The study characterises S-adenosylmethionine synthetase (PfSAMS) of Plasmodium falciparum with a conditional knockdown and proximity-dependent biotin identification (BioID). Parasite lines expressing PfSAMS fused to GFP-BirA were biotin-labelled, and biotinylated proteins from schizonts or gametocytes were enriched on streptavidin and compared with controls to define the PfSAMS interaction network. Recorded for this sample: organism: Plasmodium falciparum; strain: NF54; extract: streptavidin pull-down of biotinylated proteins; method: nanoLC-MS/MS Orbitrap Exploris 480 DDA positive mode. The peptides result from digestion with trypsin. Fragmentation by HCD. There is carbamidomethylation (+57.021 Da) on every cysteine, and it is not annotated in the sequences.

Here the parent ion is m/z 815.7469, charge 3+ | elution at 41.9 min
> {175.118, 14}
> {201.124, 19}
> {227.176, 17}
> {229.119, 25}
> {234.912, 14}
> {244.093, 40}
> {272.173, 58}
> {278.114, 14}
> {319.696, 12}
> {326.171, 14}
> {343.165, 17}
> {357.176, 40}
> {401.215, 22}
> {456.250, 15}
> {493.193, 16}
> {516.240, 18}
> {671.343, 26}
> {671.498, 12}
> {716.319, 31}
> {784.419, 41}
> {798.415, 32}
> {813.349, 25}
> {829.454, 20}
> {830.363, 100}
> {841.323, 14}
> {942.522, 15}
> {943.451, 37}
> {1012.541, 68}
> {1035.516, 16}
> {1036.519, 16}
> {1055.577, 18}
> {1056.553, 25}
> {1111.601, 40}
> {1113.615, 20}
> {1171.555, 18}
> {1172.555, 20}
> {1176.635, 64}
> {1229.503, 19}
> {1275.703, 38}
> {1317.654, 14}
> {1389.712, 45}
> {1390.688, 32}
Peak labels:
  175.118 y1
  201.124 int. DL-CO
  227.176 int. IL
  229.119 int. DL
  272.173 y2
  343.165 int. NDL
  401.215 y3
  493.193 int. DVYD
  516.240 y4
  671.343 b6
  716.319 y6
  784.419 b7
  813.349 y7-NH3
  830.363 y7
  943.451 y8
  1012.541 b9
  1056.553 y9
  1111.601 b10
  1171.555 y10
  1172.555 y10 isotope
  1389.712 b12
Top hit: KANDLEILDVYDLINAEDEPR
Posterior probability: 0.99
Calculated monoisotopic mass: 2444.2071 Da
Precursor mass error: +4.8 ppm
Share of listed intensity explained: 59%
Backbone bonds with an ion: 13 of 20
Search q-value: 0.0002
Neutral mass: 2444.219 Da
Probably mixed in: NEIVYALNILENAR [z=2] - b2 244.093, b3 357.176, y7 829.454, y10 1176.635, y11 1275.703